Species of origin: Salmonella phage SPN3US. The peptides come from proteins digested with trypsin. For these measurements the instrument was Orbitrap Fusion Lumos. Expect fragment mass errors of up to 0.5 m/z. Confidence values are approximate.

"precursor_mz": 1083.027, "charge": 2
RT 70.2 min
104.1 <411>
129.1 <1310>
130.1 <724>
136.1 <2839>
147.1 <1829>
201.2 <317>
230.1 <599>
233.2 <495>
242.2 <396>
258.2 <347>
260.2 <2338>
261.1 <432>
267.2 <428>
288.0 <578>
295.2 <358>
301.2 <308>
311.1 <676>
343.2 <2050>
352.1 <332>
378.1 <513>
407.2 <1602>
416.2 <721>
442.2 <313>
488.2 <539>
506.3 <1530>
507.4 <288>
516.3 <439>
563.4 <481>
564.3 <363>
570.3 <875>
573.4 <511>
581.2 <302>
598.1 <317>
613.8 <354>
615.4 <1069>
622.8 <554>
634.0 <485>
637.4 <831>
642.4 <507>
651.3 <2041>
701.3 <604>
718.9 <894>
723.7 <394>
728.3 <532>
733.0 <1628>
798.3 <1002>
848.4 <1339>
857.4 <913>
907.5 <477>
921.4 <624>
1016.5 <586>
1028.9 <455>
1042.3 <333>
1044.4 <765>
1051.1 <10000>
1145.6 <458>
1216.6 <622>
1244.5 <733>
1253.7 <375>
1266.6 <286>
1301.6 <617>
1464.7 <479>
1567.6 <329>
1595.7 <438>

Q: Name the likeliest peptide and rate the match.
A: TGEQFERPVTVGYMYM(ox)LK
Conf.: 0.99

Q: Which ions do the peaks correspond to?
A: 104.1 immonium M, 129.1 y1-H2O, 136.1 immonium Y, 147.1 y1, 242.2 y2-H2O, 260.2 y2, 288.0 b3, 407.2 y3, 416.2 b4, 570.3 y4, 622.8 b11++, 651.3 b12++, 701.3 y5, 733.0 b13++, 798.3 b14++, 848.4 b7, 921.4 y7, 1016.5 a9, 1044.4 b9, 1145.6 b10, 1216.6 a11, 1244.5 b11, 1301.6 b12, 1464.7 b13, 1595.7 b14

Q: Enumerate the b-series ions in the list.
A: b3, b4, b7, b9, b10, b11, b12, b13 and b14.

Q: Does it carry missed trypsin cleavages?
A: No site was missed.

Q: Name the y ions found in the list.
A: y1, y2, y3, y4, y5 and y7.

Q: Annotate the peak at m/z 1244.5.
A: The signal at m/z 1244.5 corresponds to b11, namely the first 11 residues (TGEQFERPVTV), charge 1+.